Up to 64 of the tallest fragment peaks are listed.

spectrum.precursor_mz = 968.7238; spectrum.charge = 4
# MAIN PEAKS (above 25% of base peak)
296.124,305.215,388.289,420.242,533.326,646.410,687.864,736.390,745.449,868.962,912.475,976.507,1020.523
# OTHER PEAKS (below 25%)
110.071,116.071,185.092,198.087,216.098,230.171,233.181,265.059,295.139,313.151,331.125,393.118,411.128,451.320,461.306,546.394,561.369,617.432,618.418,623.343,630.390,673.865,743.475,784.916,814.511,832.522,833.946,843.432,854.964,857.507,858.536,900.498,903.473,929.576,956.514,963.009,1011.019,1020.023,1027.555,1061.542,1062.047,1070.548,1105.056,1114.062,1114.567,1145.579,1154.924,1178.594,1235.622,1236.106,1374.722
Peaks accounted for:
m/z 116.071: y1
m/z 411.128: y3
m/z 843.432: y4
m/z 956.514: y5
m/z 1027.555: y6
m/z 420.242: b1
m/z 533.326: b2
m/z 646.410: b3
m/z 623.343: b9++
m/z 1374.722: b10
m/z 687.864: b10++
m/z 736.390: b11++
m/z 784.916: b12++
m/z 868.962: b14++
m/z 912.475: b15++
m/z 976.507: b16++
m/z 1020.023: b17++
m/z 1070.548: b18++
m/z 1114.062: b19++
m/z 185.092: y2-H3PO4
m/z 265.059: y2-H2O
m/z 313.151: y3-H3PO4
m/z 393.118: y3-H2O
m/z 745.449: y4-H3PO4
m/z 858.536: y5-H3PO4
m/z 929.576: y6-H3PO4
m/z 903.473: b15-H2O++
m/z 1011.019: b17-H2O++
m/z 1061.542: b18-H2O++
m/z 1105.056: b19-H2O++
m/z 618.418: a3
m/z 198.087: int SQ-H2O
m/z 216.098: int SQ
m/z 331.125: int SQD
m/z 546.394: int LK(tmtpro)
m/z 561.369: int K(tmtpro)Q
m/z 617.432: int ALK(tmtpro)
m/z 305.215: whole tag
m/z 1020.523: b17++ iso1
m/z 1062.047: b18-H2O++ iso1
m/z 1114.567: b19++ iso1
Proposed sequence: (tmtpro)-DLLPSGSRDEPPPASQSTSQDC(cam)SQALK(tmtpro)QS(ph)P 99%
Mods: a TMTpro tag on the N-terminus, carbamidomethylation on C22, a TMTpro tag on K27 and phosphorylation on S29
Elemental formula: C146[13C]14H262N41[15N]4O61PS
Theoretical neutral mass: 3870.8592 Da
Intensity explained: 74%
Bond coverage: 18 of 29
Source protein: Transport and Golgi organization protein 1 homolog (MIA3, Q5JRA6)
Protein positions: 1878-1907
Precursor neutral mass: 3870.866 Da
Order taken from the database: P4-D9, P13-A14, Q20-Q24, Q28-S29

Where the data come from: Species sampled: Homo sapiens. Proteolysis was carried out with trypsin. The fragmentation method was HCD, and the measurements were made on Orbitrap Exploris 480.